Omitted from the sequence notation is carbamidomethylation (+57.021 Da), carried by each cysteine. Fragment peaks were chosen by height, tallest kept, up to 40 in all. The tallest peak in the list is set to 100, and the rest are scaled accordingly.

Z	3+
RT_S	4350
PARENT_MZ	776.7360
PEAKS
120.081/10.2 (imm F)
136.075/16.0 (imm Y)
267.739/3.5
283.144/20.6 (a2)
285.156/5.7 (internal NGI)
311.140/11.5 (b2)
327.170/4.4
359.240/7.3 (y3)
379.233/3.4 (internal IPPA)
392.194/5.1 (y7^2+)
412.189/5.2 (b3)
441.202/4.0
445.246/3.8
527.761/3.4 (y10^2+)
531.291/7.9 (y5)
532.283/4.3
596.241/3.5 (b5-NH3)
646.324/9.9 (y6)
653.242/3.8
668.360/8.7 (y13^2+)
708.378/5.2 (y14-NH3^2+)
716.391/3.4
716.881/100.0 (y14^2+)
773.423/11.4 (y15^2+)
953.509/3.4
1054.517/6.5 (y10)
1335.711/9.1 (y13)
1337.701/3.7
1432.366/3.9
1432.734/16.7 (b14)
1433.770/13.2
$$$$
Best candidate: YFTSNGIIPPAITGLHN[Deamidated]GDALR - 0.98
Chemical formula: C105H162N28O32
Calculated mass: 2327.1910 Da
Share of listed intensity explained: 84%
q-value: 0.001
Protein match: DNA, SC005 (AO090005001484, Q2UPW2)
Protein positions: 425-446
Species: Aspergillus oryzae
Observed mass: 2327.186 Da
Stretches of unproven order: Y1-F2, S4-I7, P10-I12, T13-G14, G18-D19, A20-R22

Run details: The study's record names Lathyrus oleraceus and Aspergillus oryzae RIB40. Aqueous extracts of colonized peas; SDC lysis, TCEP/CAA reduction-alkylation, Lys-C/trypsin digestion, C18 cleanup; nanoLC C18 85 min gradient, Orbitrap Exploris 480 DDA HCD, technical triplicates. Conditions of this sample: material: aqueous extract of colonized pea; time: 7 days; medium: whole yellow pea (solid-state fermentation). Cleaved with trypsin. Spectrometer: Orbitrap Exploris 480.